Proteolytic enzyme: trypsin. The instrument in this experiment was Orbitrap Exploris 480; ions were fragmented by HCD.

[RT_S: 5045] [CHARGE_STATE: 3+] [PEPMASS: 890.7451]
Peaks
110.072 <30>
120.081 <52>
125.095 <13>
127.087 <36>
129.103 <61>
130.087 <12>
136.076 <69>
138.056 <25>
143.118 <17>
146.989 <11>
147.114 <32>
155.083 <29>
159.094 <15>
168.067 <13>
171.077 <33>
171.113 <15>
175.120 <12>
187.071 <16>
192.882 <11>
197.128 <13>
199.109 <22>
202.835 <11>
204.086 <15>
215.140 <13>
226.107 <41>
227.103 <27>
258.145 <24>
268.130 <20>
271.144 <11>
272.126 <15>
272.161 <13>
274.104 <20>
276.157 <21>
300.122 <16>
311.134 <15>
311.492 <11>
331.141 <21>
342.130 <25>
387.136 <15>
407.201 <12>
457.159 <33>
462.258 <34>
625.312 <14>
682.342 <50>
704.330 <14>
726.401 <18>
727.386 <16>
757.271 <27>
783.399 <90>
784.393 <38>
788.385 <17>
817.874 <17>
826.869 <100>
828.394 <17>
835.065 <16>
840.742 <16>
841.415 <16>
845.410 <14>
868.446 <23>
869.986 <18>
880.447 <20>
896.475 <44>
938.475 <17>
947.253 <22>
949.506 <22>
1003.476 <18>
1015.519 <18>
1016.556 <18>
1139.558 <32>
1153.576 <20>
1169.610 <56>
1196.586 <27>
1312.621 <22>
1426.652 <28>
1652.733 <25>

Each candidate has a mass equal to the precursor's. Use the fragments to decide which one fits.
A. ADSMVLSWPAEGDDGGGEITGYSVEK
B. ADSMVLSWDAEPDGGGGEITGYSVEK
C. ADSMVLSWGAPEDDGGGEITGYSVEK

Which one? C, ADSMVLSWGAPEDDGGGEITGYSVEK. Matched b and y ions: 13 for A, 12 for B and 15 for C.

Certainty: 0.90
What each peak is: y1-H2O at 129.10, y1-NH3 at 130.09, Y immonium at 136.08, y1 at 147.11, W immonium at 159.09, b2 at 187.07, y2-H2O at 258.15, ITG internal at 272.16, b3 at 274.10, y2 at 276.16, SWG internal at 331.14, PED internal at 342.13, b4-H2O at 387.14, PEDD internal at 457.16, y4 at 462.26, y5 at 625.31, y6 at 682.34, b7 at 704.33, y7 at 783.40, y16-H2O++ at 817.87, y16++ at 826.87, y8 at 896.48, y11 at 1139.56, y12 at 1196.59, y14 at 1426.65, y16 at 1652.73